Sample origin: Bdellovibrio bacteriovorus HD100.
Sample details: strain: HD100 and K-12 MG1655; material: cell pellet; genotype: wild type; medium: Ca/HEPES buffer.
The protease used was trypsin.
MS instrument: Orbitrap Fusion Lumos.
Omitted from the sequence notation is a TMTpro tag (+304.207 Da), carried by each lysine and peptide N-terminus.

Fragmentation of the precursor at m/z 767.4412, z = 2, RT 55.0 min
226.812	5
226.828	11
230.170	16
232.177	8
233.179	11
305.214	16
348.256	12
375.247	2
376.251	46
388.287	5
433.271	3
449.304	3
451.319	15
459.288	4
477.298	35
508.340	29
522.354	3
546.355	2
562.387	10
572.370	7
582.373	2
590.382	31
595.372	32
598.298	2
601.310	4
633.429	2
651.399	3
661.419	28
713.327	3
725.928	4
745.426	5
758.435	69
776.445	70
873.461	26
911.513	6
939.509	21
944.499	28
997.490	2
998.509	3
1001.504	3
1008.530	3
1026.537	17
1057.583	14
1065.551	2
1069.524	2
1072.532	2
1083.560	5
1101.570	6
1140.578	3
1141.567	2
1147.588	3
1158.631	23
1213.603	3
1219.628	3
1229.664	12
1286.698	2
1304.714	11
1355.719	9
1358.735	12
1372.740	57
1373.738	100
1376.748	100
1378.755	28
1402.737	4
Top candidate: ATLADYSGK
Match confidence: 99%
Modified residues: only the fixed ones
Monoisotopic mass: 1532.8696 Da
Precursor mass error: -1.1 ppm
Matched intensity: 55%
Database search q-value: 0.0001
Protein: Glutathione peroxidase (btuE, Q6MQX6)
Position in protein: 17-25
Measured neutral mass: 1532.868 Da
Matched peaks: 451.319 is y1 +K; 508.340 is y2 +G; 595.372 is y3 +S; 758.435 is y4 +Y; 873.461 is y5 +D; 944.499 is y6 +A; 1057.583 is y7 +L; 1158.631 is y8 +T; 376.251 is b1 +A; 477.298 is b2 +T; 590.382 is b3 +L; 661.419 is b4 +A; 776.445 is b5 +D; 939.509 is b6 +Y; 1026.537 is b7 +S; 1083.560 is b8 +G; 459.288 is b2-H2O; 572.370 is b3-H2O; 1008.530 is b7-H2O; 1065.551 is b8-H2O; 348.256 is a1; 449.304 is a2; 562.387 is a3; 911.513 is a6; 305.214 is tag ion